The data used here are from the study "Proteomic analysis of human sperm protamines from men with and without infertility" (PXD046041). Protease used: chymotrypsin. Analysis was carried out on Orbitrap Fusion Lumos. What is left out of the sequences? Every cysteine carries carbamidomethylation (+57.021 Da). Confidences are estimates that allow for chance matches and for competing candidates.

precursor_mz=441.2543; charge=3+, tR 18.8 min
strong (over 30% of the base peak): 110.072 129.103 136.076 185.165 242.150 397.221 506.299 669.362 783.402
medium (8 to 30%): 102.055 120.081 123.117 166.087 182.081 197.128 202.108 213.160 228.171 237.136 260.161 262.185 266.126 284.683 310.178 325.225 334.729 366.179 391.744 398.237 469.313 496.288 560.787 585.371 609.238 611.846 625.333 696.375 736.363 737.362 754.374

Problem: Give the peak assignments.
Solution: 102.055 imm. E, 110.072 imm. H, 228.171 b2, 242.150 y2-H2O, 260.161 y2, 366.179 internal EVH, 397.221 y3, 469.313 b4, 496.288 y4, 611.846 y10^2+, 625.333 y5, 736.363 y6-H2O, 754.374 y6

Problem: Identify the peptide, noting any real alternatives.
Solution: VKLQVEEVHQL
Estimated confidence: secure
Also possible: -

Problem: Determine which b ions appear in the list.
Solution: b2 and b4.

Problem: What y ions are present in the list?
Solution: y2, y3, y4, y5, y6 and y10.